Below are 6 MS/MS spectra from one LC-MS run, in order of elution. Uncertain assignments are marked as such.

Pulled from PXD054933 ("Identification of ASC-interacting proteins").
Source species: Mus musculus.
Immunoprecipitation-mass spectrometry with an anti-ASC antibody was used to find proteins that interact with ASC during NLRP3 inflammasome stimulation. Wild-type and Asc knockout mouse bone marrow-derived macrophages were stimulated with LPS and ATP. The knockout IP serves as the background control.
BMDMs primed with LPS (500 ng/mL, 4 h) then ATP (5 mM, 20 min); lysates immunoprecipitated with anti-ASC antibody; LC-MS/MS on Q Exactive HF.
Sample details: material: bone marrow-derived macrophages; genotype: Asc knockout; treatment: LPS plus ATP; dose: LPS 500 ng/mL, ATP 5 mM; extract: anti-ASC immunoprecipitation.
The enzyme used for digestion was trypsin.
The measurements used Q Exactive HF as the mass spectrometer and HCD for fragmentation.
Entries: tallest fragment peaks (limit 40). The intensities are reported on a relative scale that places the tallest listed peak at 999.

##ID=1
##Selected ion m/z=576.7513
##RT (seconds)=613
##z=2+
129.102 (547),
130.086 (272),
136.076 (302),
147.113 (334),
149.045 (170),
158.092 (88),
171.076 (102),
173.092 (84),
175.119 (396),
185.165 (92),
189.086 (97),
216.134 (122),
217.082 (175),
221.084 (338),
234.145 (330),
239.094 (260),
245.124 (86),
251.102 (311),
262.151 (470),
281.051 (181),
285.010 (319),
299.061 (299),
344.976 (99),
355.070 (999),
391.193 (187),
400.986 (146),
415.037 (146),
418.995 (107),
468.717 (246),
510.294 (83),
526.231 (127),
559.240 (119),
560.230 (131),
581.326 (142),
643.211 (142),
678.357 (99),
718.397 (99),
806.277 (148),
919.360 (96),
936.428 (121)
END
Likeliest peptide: TDGC[+58.0055]HAYLSK (0.90)
Source protein: Adenylyl cyclase-associated protein 1 (Cap1, P40124); Protein positions: 412-421
Labelled peaks: 147.113 (y_1) | 234.145 (y_2) | 510.294 (y_4) | 581.326 (y_5) | 718.397 (y_6) | 936.428 (y_8) | 468.717 (y_8 2+) | 526.231 (y_9 2+) | 217.082 (b_2) | 643.211 (b_6) | 806.277 (b_7) | 919.360 (b_8) | 129.102 (y_1-H2O) | 130.086 (y_1-NH3) | 216.134 (y_2-H2O) | 189.086 (a_2) | 136.076 (Y immonium)

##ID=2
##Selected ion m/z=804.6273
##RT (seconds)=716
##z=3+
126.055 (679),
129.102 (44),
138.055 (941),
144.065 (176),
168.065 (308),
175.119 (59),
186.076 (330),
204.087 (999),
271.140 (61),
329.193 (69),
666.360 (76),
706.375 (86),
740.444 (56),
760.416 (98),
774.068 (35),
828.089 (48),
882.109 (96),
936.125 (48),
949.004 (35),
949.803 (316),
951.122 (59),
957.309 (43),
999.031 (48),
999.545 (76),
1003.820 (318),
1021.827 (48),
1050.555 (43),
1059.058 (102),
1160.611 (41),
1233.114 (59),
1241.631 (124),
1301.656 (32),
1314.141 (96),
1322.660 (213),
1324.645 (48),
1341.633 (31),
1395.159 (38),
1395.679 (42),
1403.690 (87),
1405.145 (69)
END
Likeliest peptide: VGNVEC[+58.0055]GEGHFC[+58.0055]HDNQTC[+58.0055]C[+58.0055]K (0.60)
Labelled peaks: 957.309 (y_15 2+) | 1021.827 (y_16 2+) | 271.140 (b_3) | 129.102 (a_2)

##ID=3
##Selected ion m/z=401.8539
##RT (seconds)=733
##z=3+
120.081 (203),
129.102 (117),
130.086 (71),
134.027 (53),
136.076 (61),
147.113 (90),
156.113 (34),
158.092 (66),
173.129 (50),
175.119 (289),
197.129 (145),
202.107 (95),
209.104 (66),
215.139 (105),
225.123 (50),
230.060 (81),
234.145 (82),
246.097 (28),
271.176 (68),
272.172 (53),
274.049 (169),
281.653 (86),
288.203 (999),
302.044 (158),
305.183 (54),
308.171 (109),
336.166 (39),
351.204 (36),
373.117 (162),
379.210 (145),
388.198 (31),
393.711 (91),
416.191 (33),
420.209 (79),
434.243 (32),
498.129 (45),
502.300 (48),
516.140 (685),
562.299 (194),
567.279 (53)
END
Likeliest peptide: AHVAPC[+58.0055]FDASK (0.90)
Source protein: Filamin-A (Flna, Q8BTM8); Protein positions: 1152-1162
Labelled peaks: 147.113 (y_1) | 234.145 (y_2) | 305.183 (y_3) | 420.209 (y_4) | 567.279 (y_5) | 209.104 (b_2) | 308.171 (b_3) | 379.210 (b_4) | 129.102 (y_1-H2O) | 130.086 (y_1-NH3) | 120.081 (F immonium)

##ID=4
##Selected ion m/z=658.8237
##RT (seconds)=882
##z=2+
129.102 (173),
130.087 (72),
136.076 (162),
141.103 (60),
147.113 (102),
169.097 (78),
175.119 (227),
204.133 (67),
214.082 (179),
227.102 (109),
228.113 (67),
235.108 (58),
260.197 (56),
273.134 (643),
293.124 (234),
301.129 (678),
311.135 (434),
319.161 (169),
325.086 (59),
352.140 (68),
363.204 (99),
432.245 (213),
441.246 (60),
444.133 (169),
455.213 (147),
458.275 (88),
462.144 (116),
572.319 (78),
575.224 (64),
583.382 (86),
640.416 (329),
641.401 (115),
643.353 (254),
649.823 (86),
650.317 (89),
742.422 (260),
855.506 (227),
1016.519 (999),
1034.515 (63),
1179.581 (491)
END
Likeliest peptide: HYC[+58.0055]IVANPVSR (0.90)
Source protein: Major vault protein (Mvp, Q9EQK5); Protein positions: 57-67
Labelled peaks: 175.119 (y_1) | 458.275 (y_4) | 572.319 (y_5) | 643.353 (y_6) | 742.422 (y_7) | 855.506 (y_8) | 1016.519 (y_9) | 1179.581 (y_10) | 301.129 (b_2) | 462.144 (b_3) | 575.224 (b_4) | 441.246 (y_4-NH3) | 363.204 (y_7-NH3 2+) | 444.133 (b_3-H2O) | 273.134 (a_2) | 649.823 (prec-H2O 2+) | 650.317 (prec-NH3 2+) | 325.086 (YC[+58.0055] internal) | 136.076 (Y immonium)

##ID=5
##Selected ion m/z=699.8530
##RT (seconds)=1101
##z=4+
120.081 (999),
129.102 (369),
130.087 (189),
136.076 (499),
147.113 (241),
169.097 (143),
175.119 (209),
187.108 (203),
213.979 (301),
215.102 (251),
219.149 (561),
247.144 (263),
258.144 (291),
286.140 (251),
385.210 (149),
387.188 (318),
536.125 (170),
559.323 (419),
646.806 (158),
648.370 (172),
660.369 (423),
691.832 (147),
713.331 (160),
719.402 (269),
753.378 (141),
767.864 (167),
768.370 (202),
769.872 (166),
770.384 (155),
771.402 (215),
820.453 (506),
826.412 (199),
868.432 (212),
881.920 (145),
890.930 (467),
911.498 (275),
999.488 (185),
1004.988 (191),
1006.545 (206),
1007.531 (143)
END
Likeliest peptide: VFANEVNDHRDQIIELDQTGNQLK (0.90)
Calculated monoisotopic mass: 2795.3838 Da; Mass error: -0.3 ppm; Source protein: Microtubule-actin cross-linking factor 1, isoforms 6/7 (Macf1, Q69ZZ9); Protein positions: 2404-2427
Labelled peaks: 147.113 (y_1) | 559.323 (y_5) | 660.369 (y_6) | 247.144 (b_2) | 713.331 (b_12 2+) | 769.872 (b_13 2+) | 826.412 (b_14 2+) | 890.930 (b_15 2+) | 1004.988 (b_17 2+) | 129.102 (y_1-H2O) | 130.087 (y_1-NH3) | 771.402 (y_7-NH3) | 881.920 (b_15-H2O 2+) | 219.149 (a_2) | 120.081 (F immonium)

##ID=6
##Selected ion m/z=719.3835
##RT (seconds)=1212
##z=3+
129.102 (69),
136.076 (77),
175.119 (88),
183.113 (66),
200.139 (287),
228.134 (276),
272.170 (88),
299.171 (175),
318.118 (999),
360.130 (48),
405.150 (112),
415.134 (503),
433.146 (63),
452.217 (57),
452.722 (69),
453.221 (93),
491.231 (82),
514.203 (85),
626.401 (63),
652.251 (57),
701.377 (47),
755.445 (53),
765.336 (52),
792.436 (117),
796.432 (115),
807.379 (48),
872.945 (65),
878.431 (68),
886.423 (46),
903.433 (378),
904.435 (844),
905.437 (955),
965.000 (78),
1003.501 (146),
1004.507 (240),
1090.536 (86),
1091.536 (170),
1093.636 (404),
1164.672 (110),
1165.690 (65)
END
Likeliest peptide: NLALC[+58.0055]PANHAPLQEAAVIPR (0.90)
Source protein: Junction plakoglobin (Jup, Q02257); Protein positions: 507-526
Labelled peaks: 175.119 (y_1) | 272.170 (y_2) | 626.401 (y_6) | 755.445 (y_7) | 1093.636 (y_10) | 1164.672 (y_11) | 792.436 (y_15 2+) | 872.945 (y_16 2+) | 965.000 (y_18 2+) | 228.134 (b_2) | 299.171 (b_3) | 200.139 (a_2)